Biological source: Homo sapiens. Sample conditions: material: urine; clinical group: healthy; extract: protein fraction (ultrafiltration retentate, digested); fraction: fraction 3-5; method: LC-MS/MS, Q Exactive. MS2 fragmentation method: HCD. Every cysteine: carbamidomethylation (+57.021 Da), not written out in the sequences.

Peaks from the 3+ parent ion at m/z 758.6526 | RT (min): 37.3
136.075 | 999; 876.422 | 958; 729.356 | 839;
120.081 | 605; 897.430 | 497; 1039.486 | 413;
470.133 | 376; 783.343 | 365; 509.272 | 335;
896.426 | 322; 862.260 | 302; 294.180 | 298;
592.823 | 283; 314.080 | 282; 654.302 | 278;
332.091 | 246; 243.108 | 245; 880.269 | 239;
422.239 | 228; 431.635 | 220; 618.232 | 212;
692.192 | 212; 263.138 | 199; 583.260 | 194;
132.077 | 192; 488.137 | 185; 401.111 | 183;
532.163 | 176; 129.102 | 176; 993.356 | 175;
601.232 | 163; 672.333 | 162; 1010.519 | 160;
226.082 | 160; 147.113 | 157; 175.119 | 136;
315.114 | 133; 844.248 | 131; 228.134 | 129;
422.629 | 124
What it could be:
  CPGCGCSTLNQYFGYSGAFK (near certain, 99%)
PTMs: only the fixed ones | Monoisotopic mass: 2272.9340 Da | Precursor error: +0.9 ppm | Organism: Homo sapiens | Order not shown by the fragments: C1-G3, C4-G5, S7-T8, N10-Q11, G17-A18
Matched peaks: 147.113 = y1 | 294.180 = y2 | 422.239 = y4 | 509.272 = y5 | 672.333 = y6 | 729.356 = y7 | 876.422 = y8 | 1039.486 = y9 | 315.114 = b3 | 532.163 = b5 | 692.192 = b6 | 880.269 = b8 | 993.356 = b9 | 129.102 = y1-H2O | 862.260 = b8-H2O | 228.134 = int. LN | 243.108 = int. NQ | 120.081 = immonium F | 136.075 = immonium Y